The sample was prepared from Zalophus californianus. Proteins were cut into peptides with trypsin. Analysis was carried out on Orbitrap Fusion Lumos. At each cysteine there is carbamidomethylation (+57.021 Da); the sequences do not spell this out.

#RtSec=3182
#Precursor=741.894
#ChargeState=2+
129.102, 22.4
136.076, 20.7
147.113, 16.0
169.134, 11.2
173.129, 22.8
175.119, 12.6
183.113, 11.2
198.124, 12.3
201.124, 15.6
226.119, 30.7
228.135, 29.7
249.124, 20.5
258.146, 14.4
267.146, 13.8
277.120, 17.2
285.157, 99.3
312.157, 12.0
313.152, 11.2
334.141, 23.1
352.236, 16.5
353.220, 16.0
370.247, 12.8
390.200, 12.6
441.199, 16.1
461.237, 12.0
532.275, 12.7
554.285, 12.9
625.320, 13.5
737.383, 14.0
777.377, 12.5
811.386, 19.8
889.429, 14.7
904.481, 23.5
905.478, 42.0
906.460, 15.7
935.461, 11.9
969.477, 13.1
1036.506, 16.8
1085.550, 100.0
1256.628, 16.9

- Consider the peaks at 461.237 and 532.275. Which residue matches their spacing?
  The gap is 71.038, which matches alanine (A), residue mass 71.037.

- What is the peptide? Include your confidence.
  INGIPVDELAADQK
P(correct): 99%
Competing matches: none found

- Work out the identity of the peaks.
  y1-H2O = 129.10; y1 = 147.11; b2 = 228.14; y2-NH3 = 258.15; b3-H2O = 267.15; b3 = 285.16; internal-PVD = 312.16; y3 = 390.20; internal-PVDE = 441.20; y4 = 461.24; y5 = 532.28; internal-PVDEL = 554.29; internal-PVDELA = 625.32; y8 = 889.43; y10 = 1085.55

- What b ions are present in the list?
  b2 and b3.